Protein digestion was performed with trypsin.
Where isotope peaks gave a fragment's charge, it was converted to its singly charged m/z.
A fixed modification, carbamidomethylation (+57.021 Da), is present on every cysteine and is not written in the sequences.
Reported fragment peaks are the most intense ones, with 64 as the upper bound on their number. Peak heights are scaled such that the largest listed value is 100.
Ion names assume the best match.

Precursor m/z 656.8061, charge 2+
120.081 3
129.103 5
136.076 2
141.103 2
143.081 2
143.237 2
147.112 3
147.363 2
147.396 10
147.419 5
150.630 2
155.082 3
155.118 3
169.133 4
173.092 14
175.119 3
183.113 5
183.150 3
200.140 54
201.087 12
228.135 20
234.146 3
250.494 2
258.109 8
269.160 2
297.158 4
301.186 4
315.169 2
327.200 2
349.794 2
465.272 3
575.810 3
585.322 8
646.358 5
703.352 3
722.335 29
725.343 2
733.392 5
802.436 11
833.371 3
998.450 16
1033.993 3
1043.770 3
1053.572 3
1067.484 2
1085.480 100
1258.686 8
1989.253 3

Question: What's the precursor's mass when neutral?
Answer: A neutral mass of 1311.598 Da follows from (m/z − 1.00728) × 2.

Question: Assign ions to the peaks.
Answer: 147.112 = y1 +K, 234.146 = y2 +S, 722.335 = y6, 998.450 = y8 +FE, 1085.480 = y9 +S, 228.135 = b2 +NI, 315.169 = b3 +S, 129.103 = y1-H2O, 833.371 = y7-H2O, 297.158 = b3-H2O, 200.140 = a2, 120.081 = imm. F

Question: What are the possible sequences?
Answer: NISFEPDFESK
Posterior probability: 99%

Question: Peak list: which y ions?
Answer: y1, y2, y6, y8 and y9.

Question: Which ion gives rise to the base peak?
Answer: That peak, m/z 1085.480, is y9: the last 9 residues (SFEPDFESK), charge 1+.

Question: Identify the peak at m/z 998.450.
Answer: m/z 998.450: y8, the last 8 residues (FEPDFESK), charge 1+.